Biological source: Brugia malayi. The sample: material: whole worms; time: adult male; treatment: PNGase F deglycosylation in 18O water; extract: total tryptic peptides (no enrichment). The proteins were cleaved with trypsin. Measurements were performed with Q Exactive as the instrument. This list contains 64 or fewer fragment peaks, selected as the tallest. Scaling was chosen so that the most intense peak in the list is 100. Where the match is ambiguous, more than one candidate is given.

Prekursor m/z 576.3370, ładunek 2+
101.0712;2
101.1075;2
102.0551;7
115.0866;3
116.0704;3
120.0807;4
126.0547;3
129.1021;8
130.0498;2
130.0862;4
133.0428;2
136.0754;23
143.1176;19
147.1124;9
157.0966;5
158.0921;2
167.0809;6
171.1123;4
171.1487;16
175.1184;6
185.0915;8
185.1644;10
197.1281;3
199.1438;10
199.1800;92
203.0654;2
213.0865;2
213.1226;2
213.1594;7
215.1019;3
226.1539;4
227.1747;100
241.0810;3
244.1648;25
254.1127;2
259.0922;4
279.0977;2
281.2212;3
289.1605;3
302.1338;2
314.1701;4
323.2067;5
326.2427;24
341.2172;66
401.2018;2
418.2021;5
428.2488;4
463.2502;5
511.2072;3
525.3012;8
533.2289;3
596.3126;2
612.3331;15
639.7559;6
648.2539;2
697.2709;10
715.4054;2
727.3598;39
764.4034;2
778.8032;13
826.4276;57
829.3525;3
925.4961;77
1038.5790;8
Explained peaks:
147.1124	y1 +K
244.1648	y2 +P
341.2172	y3 +P
428.2488	y4 +S
525.3012	y5 +P
612.3331	y6 +S
727.3598	y7 +D
826.4276	y8 +V
925.4961	y9 +V
463.2502	y9++
1038.5790	y10 +L
227.1747	b2 +LL
326.2427	b3 +V
129.1021	y1-H2O
130.0862	y1-NH3
226.1539	y2-H2O
323.2067	y3-H2O
199.1800	a2
157.0966	internal SP-CO
167.0809	internal SP-H2O
171.1487	internal VV-CO
185.0915	internal SP
185.1644	internal LV-CO
199.1438	internal VV
203.0654	internal DS
213.1594	internal LV
215.1019	internal VD
302.1338	internal VDS
314.1701	internal VVD
401.2018	internal VVDS
101.1075	imm. K
Call: LLVVDSPSPPK (0.99)
PTMs: none | Molecular formula: C53H90N12O16 | Calculated monoisotopic mass: 1150.6598 Da | Intensity explained: 80% | Backbone bonds with an ion: 10 of 10 | Source protein: non-specific serine/threonine protein kinase (bma-unc-22, A0A0K0JSP5) | Position in protein: 4828-4838 | Observed mass: 1150.659 Da